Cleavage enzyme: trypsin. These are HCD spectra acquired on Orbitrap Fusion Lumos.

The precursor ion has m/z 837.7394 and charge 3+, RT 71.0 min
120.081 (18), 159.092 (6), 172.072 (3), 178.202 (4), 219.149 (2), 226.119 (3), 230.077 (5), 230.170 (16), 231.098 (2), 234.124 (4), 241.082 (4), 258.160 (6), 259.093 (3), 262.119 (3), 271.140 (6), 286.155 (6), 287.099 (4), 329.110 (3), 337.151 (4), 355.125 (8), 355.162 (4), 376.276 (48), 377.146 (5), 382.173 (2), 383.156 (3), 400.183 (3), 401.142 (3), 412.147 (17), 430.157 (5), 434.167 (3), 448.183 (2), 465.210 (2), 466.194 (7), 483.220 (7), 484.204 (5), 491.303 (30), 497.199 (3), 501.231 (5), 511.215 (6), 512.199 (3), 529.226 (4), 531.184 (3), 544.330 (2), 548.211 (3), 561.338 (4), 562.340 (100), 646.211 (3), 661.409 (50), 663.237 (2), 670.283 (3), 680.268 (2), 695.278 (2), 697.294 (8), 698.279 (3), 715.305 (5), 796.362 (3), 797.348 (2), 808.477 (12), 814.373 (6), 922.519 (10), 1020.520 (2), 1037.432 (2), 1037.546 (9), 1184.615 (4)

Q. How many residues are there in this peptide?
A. Residue count: 20.

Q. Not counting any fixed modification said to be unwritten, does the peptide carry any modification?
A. Yes. The peptide carries the following: a TMT 6/10/11-plex tag on K20.

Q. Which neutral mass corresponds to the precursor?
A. Neutral mass: 2510.196 Da; formula: (m/z − 1.00728) × 3.

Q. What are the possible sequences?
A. {"EENGVWVLNDGNFDNFVADK[TMT6plex]": 0.99}

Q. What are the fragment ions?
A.
562.34 y3
661.41 y4
376.28 y1
491.30 y2
120.08 imm. F
412.15 b4-H2O
230.17 cleaved tag
808.48 y5
922.52 y6
1037.55 y7
697.29 b6-H2O
355.13 b3-H2O
258.16 int. VW-CO
159.09 imm. W
286.16 int. VW
511.22 b5-H2O
271.14 int. NGV
814.37 b7
230.08 int. ND
501.23 a5
430.16 b4
715.31 b6
377.15 int. NFD
241.08 b2-H2O
529.23 b5
234.12 int. NF-CO
1184.62 y8
287.10 int. NDG
172.07 int. NG
400.18 int. ENGV
698.28 b6-NH3
259.09 b2
262.12 int. NF
796.36 b7-H2O
434.17 int. DGNF
401.14 int. NDGN
512.20 b5-NH3
797.35 b7-NH3
231.10 a2
544.33 y3-H2O
1020.52 y7-NH3

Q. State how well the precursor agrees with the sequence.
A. The computed m/z is 837.7378; the error is therefore +1.9 ppm.

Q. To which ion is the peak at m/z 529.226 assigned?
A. Peak at m/z 529.226, assigned b5: the first 5 residues (EENGV), charge 1+.

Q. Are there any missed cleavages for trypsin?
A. Count: 0.